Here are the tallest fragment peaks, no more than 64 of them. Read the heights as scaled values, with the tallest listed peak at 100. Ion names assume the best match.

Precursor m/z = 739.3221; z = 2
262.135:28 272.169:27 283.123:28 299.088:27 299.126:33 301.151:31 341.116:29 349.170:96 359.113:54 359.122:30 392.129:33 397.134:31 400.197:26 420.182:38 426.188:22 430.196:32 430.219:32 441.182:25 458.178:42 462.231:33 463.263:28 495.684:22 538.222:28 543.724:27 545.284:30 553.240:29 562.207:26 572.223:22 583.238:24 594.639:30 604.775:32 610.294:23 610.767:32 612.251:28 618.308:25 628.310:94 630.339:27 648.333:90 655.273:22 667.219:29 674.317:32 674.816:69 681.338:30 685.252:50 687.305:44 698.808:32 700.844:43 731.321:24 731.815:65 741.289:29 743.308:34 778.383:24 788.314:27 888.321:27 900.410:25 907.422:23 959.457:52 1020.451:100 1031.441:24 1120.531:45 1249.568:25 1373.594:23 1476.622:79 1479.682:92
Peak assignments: 1020.45 -> y8 | 349.17 -> y3 | 648.33 -> y5 | 458.18 -> b4 | 359.12 -> b3 | 341.12 -> b3-H2O | 262.14 -> y2 | 572.22 -> b5
Assignment: NDEVNEEWISDK [99%]
Monoisotopic mass: 1476.6369 Da
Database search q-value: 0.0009
From protein: NADH-quinone oxidoreductase (nuoG, A0A0H3C8S6)
Residues: 249-260
Termini: one end was not made by the enzyme
Order not shown by the fragments: N1-E3, W8-I9, D11-K12

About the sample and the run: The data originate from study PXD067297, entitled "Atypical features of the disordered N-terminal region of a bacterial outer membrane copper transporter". Sample species: Caulobacter vibrioides NA1000. The sample: strain: NA1000; medium: PYE. Proteolysis was carried out with trypsin. The experiment used timsTOF Pro as its mass spectrometer.